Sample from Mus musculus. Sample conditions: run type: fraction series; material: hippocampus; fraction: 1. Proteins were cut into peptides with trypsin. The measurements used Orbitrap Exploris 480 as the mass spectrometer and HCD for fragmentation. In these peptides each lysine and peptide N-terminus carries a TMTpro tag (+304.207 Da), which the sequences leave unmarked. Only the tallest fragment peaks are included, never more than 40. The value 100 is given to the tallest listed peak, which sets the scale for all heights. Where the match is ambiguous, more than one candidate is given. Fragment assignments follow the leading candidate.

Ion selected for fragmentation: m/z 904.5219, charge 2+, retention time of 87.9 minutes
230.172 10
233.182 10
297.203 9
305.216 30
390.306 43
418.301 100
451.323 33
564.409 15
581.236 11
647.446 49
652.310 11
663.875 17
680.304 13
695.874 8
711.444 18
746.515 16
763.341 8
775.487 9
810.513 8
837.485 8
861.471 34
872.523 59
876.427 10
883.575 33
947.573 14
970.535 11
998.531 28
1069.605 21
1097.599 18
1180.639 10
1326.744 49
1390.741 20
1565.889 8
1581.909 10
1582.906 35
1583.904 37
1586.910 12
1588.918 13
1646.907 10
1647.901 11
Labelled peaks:
- cleaved tag, 305.216
- a1, 390.306
- b1, 418.301
- y1, 451.323
- y2, 564.409
- int PSGSDH, 581.236
- y3-CH4SO, 647.446
- y10-CH4SO²⁺, 663.875
- y10²⁺, 695.874
- y3, 711.444
- y4-CH4SO, 746.515
- y4, 810.513
- b6, 861.471
- precursor-CH4SO²⁺, 872.523
- y5-CH4SO, 883.575
- y5, 947.573
- a7, 970.535
- b7, 998.531
- a8, 1069.605
- b8, 1097.599
- b9-CH4SO, 1180.639
- y10-CH4SO, 1326.744
- y10, 1390.741
Matches:
1. LPSGSDHVM(ox)LK: 99%
Calculated mass: 1807.0159 Da | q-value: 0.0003 | Source protein: Neural cell adhesion molecule 1 (Ncam1, P13595) | Location: 652-662 | Observed mass: 1807.029 Da | Order not shown by the fragments: P2-D6